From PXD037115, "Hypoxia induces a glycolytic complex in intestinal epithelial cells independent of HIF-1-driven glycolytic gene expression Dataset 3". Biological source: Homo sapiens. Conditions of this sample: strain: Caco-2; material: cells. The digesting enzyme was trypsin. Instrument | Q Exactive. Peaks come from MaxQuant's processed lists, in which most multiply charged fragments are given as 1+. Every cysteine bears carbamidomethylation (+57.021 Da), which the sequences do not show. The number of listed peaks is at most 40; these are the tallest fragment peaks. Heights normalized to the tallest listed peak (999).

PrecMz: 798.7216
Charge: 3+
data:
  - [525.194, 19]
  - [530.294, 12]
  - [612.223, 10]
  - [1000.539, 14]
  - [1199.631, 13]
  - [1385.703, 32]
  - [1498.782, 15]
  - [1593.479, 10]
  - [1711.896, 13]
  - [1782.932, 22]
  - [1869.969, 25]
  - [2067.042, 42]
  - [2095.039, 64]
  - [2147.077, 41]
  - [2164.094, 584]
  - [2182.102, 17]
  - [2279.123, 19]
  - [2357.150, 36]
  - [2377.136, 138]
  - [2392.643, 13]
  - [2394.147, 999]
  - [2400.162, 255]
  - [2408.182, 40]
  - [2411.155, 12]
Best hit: DDPS[-18.0106]QSANVLGEAQKLNDSQAPK
Confidence: 20%
Competing matches: DD[-18.0106]PSQSANVLGEAQKLNDSQAPK [10%]; D[-18.0106]DPSQSANVLGEAQKLNDSQAPK [5%]; another sequence or form [65%]
Measured neutral mass: 2393.143 Da
Fragment matches, taking the likeliest candidate: 525.194 is b5, 530.294 is y5, 612.223 is b6, 1000.539 is y9, 1199.631 is y11, 1385.703 is y13, 1498.782 is y14, 1711.896 is y16, 1782.932 is y17, 1869.969 is y18, 2067.042 is y20, 2147.077 is y21-NH3, 2164.094 is y21, 2279.123 is y22, 2394.147 is precursor